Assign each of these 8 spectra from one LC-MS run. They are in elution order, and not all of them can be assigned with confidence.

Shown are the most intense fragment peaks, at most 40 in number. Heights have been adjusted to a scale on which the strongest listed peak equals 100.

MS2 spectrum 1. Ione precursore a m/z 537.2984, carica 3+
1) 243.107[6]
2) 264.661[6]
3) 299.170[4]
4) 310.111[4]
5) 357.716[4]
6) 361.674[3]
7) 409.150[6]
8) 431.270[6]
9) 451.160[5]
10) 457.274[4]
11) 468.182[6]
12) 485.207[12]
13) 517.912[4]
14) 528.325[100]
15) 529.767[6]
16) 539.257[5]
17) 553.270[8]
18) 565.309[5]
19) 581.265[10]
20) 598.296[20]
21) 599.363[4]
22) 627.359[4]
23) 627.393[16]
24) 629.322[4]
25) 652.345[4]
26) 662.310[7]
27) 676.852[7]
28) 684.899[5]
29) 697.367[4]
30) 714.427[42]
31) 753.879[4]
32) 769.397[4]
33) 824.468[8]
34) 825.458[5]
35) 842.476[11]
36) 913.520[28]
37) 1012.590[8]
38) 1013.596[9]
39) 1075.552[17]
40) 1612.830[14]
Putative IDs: {"NQNGAIVAQSVPK(+57.02)AR": "likely, 70%"}
Peak identities:
mz,ion
243.107,b2
264.661,y4++
299.170,int VAQ
357.716,y6++
431.270,y3
468.182,b5-NH3
485.207,b5
528.325,y4
581.265,b6-NH3
598.296,b6
627.359,y12++
627.393,y5
697.367,b7
714.427,y6
824.468,y7-H2O
825.458,y7-NH3
842.476,y7
913.520,y8
1012.590,y9
1013.596,y9 M+1

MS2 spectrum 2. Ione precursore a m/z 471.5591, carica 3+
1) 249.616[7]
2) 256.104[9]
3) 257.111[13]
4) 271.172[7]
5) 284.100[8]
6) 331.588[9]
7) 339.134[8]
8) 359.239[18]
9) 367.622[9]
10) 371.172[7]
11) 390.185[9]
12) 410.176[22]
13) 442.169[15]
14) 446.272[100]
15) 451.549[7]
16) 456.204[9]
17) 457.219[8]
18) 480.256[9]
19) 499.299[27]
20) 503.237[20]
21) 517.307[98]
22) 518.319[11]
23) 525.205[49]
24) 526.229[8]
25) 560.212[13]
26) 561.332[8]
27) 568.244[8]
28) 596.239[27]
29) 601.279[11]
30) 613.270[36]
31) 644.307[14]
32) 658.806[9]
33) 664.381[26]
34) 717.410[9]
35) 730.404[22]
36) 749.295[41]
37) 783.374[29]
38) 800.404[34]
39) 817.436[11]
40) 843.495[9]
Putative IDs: unidentified

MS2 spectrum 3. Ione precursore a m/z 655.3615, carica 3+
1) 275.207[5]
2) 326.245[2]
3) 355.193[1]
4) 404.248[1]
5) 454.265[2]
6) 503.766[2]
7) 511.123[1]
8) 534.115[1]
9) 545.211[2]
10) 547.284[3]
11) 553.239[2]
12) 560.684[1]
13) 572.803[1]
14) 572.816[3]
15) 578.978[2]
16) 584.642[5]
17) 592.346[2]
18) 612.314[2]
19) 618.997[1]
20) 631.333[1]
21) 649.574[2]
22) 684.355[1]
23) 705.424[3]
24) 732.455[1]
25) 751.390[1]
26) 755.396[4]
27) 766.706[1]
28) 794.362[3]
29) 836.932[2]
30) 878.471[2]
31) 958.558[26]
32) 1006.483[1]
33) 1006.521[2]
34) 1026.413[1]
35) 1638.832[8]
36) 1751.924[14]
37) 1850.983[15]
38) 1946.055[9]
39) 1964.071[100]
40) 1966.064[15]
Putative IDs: not identified

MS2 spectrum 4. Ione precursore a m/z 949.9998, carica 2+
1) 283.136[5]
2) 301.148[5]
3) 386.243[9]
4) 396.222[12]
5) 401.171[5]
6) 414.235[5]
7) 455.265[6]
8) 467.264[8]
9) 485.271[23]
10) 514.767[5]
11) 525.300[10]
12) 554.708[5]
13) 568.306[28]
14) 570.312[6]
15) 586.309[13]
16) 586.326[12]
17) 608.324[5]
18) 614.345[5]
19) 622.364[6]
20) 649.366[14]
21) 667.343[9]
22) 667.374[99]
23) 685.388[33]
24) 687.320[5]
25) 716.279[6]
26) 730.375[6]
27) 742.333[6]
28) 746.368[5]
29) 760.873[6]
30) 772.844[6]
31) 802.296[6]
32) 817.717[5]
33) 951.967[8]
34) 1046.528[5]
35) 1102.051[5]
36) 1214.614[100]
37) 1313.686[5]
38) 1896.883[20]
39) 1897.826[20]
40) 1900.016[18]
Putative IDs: {"SALAAATVPAAASAQSINER": "very likely, 90%"}
Peak identities:
mz,ion
386.243,a5
396.222,b5-H2O
401.171,y3-NH3
414.235,b5
467.264,b6-H2O
485.271,b6
514.767,y10-H2O++
568.306,b7-H2O
586.326,b7
667.374,b8-H2O
685.388,b8
746.368,y6
1046.528,y10
1214.614,y12
1313.686,y13

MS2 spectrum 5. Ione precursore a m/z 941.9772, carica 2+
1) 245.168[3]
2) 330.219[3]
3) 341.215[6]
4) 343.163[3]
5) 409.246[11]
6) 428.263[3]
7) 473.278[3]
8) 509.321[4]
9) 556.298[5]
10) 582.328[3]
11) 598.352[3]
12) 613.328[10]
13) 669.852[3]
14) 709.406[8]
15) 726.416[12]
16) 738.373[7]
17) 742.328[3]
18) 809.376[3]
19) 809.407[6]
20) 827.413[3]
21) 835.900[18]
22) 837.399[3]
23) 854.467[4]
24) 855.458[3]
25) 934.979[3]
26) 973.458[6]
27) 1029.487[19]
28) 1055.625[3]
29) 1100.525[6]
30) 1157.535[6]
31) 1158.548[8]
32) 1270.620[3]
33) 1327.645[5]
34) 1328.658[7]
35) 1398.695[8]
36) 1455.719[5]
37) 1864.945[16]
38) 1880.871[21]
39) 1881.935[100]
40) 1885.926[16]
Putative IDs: {"IVQSGAGLGAGYADDVYVK": "near certain, 99%"}
Peak identities:
mz,ion
341.215,b3
409.246,y3
556.298,b6
613.328,b7
726.416,b8
738.373,y6
809.407,y7
835.900,y17++
854.467,b10
1029.487,y9
1100.525,y10
1157.535,y11
1270.620,y12
1327.645,y13
1328.658,y13 M+1
1398.695,y14
1455.719,y15

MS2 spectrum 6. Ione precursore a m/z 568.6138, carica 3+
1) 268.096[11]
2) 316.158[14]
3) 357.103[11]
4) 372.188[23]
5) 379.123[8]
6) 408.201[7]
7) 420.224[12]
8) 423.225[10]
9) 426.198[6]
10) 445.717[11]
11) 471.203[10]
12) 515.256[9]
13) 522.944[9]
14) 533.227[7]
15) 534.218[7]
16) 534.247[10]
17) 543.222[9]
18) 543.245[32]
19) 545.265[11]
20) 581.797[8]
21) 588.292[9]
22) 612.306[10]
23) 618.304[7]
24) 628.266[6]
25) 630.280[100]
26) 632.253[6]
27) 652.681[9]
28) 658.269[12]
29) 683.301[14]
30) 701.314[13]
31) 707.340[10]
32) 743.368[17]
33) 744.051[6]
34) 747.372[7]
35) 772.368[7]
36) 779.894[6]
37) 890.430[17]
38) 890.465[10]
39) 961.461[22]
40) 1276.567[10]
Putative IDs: {"APTSADSALFLSN(-17.03)GDVR": "long shot, 35%"}
Peak identities:
mz,ion
357.103,int SN(-17.03)GD
372.188,y7++
445.717,y8++
543.245,b6
630.280,b7
683.301,b8-H2O
701.314,b8
743.368,y7
890.430,y8
961.461,b10

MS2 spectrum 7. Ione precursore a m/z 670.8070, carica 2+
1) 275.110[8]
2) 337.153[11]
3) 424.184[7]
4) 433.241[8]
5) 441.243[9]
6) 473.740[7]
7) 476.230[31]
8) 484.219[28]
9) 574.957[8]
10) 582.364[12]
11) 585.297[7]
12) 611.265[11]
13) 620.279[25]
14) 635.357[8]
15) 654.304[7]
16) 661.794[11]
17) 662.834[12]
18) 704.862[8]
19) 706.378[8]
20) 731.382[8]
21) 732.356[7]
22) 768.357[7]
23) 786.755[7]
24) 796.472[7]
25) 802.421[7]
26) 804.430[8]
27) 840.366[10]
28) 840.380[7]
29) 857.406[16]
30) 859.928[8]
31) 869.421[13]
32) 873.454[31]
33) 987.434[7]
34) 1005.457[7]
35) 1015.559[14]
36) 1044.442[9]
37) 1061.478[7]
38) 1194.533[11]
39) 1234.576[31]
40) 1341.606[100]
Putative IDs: {"ILENDNSAFGFN": "likely, 80%"}
Peak identities:
mz,ion
337.153,y3
484.219,y4
585.297,b5
661.794,precursor-H2O++
768.357,b7-H2O
840.380,b8-NH3
857.406,b8
987.434,b9-NH3
1061.478,b10

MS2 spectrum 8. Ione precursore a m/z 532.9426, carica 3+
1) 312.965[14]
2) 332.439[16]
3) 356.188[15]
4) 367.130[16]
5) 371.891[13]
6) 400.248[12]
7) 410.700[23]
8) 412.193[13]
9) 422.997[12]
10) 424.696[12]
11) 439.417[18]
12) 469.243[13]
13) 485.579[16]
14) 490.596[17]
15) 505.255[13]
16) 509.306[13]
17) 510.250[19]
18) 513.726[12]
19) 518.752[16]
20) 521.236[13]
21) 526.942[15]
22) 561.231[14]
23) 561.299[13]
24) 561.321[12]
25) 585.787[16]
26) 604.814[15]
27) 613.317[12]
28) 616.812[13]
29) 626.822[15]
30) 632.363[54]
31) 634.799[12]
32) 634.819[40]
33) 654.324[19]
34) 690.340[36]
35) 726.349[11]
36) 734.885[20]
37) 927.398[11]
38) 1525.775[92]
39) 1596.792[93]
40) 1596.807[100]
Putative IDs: {"AGSLVVVDSVALTEAK with a calcium ion in place of two protons (+37.947 Da); the site is not settled": "toss-up, 40%"}
Peak identities:
mz,ion
509.306,b6-H2O
526.942,precursor-H2O+++
561.321,y5
632.363,y6
634.819,y12++
734.885,y14++
1525.775,y15
1596.807,precursor

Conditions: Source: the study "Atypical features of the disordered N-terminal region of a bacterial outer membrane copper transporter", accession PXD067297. The analysed material came from Caulobacter vibrioides NA1000. Periplasmic/OM extraction with Zwittergent, FASP digestion with trypsin or trypsin/Glu-C, nanoElute C18 column, timsTOF Pro PASEF, Mascot search. Conditions of this sample: strain: NA1000; medium: PYE. Proteins were proteolysed with trypsin. The peptides were measured on timsTOF Pro.